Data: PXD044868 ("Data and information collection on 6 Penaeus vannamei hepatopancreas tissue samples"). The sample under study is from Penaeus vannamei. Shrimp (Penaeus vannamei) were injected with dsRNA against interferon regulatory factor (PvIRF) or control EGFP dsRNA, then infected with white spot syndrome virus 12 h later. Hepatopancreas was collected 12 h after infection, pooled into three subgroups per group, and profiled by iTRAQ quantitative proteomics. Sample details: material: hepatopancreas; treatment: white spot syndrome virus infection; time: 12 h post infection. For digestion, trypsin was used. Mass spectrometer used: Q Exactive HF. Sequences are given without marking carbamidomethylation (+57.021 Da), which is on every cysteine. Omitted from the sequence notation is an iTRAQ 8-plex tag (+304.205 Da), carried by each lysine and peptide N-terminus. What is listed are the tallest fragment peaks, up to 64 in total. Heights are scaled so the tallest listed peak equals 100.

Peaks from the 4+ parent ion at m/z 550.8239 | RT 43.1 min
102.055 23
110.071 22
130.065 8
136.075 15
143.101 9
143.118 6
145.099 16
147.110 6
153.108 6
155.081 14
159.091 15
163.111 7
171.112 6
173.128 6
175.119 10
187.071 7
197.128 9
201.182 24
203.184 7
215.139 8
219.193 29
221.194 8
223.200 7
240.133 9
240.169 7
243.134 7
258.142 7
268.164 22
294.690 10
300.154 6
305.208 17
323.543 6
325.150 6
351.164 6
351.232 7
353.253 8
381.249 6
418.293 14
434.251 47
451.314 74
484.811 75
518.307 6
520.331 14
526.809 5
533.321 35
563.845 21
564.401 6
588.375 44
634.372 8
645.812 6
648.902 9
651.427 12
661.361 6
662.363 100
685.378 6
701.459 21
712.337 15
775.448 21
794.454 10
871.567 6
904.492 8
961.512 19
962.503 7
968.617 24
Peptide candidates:
- EVEIEGLSAPGIIHK (secure)
Chemical formula: C85[13C]14H166N24[15N]2O29 | Monoisotopic mass: 2199.2724 Da | Error: -2.7 ppm | Explained intensity: 69% | Cleavages seen: 13 of 14 | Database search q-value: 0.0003 | Organism: Penaeus vannamei | Neutral mass: 2199.266 Da
Fragment annotation:
102.055 23 Imm-E
110.071 22 Imm-H
130.065 8 ?
136.075 15 ?
143.101 9 ?
143.118 6 GL-CO internal
145.099 16 ?
147.110 6 ?
153.108 6 ?
155.081 14 PG internal
159.091 15 ?
163.111 7 ?
171.112 6 GL internal
173.128 6 ?
175.119 10 ?
187.071 7 EG internal
197.128 9 ?
201.182 24 ?
203.184 7 ?
215.139 8 EI-CO internal
219.193 29 ?
221.194 8 ?
223.200 7 ?
240.133 9 GLS-H2O internal
240.169 7 ?
243.134 7 EI internal
258.142 7 GLS internal
268.164 22 PGI internal
294.690 10 y2++
300.154 6 IEG internal
305.208 17 ?
323.543 6 y6+++
325.150 6 ?
351.164 6 ?
351.232 7 y3++
353.253 8 ?
381.249 6 PGII internal
418.293 14 ?
434.251 47 b1
451.314 74 y1
484.811 75 y6++
518.307 6 PGIIH internal
520.331 14 y7++
526.809 5 ?
533.321 35 b2
563.845 21 y8++
564.401 6 ?
588.375 44 y2
634.372 8 a3
645.812 6 ?
648.902 9 y10++
651.427 12 ?
661.361 6 ?
662.363 100 b3
685.378 6 ?
701.459 21 y3
712.337 15 ?
775.448 21 b4
794.454 10 ?
871.567 6 y5
904.492 8 b5
961.512 19 b6
962.503 7 ?
968.617 24 y6